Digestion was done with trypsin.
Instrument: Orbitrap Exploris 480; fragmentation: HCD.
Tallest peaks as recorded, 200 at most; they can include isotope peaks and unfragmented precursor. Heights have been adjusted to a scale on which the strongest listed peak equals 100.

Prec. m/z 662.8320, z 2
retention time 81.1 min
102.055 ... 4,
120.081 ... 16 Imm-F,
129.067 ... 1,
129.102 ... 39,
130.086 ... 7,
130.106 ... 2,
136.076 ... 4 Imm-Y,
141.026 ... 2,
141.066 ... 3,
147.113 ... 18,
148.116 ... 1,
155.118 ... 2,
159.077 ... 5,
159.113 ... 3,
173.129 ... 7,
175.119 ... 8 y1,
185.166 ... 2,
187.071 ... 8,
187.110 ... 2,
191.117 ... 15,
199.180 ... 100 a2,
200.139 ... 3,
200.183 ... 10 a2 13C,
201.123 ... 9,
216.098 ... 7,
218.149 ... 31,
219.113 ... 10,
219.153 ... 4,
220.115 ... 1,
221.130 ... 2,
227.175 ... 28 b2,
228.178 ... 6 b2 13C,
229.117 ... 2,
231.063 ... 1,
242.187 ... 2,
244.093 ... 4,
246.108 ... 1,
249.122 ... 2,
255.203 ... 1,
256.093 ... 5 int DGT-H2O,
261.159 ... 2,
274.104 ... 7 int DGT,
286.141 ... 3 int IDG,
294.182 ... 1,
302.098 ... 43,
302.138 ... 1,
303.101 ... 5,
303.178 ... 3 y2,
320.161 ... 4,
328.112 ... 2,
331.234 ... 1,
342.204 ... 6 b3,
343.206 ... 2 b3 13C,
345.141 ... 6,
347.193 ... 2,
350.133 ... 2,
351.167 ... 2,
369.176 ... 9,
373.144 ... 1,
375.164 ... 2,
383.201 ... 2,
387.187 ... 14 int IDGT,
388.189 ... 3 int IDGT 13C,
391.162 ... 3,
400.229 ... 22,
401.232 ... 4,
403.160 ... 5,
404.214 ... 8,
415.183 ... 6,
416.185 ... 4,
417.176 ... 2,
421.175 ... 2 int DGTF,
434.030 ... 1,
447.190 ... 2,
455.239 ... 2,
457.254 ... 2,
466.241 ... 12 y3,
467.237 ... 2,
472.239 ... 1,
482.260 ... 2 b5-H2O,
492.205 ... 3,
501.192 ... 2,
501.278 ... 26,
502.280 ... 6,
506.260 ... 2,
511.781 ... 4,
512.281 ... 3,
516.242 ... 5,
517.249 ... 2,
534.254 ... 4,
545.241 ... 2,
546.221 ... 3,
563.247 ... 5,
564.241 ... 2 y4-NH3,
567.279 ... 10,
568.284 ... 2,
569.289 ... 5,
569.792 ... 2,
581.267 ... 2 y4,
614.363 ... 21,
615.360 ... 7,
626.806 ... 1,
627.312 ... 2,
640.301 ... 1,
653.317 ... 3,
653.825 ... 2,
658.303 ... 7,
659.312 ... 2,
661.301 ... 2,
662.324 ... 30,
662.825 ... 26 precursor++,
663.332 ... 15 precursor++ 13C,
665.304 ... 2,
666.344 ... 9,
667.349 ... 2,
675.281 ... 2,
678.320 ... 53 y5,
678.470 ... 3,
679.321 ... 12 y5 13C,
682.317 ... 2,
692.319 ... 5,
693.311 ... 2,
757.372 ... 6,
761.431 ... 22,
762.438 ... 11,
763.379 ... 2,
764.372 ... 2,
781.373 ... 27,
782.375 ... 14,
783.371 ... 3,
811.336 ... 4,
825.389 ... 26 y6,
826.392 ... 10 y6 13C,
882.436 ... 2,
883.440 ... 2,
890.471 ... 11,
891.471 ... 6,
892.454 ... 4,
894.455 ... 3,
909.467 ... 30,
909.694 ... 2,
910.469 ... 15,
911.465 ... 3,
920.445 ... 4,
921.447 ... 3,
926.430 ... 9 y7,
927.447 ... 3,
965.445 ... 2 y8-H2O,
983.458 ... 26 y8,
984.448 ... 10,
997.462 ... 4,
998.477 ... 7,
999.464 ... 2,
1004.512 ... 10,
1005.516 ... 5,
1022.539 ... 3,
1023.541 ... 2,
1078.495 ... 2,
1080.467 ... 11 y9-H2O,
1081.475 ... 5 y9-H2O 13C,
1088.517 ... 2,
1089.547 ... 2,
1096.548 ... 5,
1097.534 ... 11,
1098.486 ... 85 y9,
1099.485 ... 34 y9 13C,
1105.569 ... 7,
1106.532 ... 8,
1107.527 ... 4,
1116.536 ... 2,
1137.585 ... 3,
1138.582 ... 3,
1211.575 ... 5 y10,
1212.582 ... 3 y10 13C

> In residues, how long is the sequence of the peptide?
11 residues in total.

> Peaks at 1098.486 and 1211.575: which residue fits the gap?
The match is leucine or isoleucine (L/I): gap 113.089, residue mass 113.084.

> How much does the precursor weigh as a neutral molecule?
In daltons, 1323.649, from (m/z − 1.00728) × 2.

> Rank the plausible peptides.
LIDGTFPDYQR 99%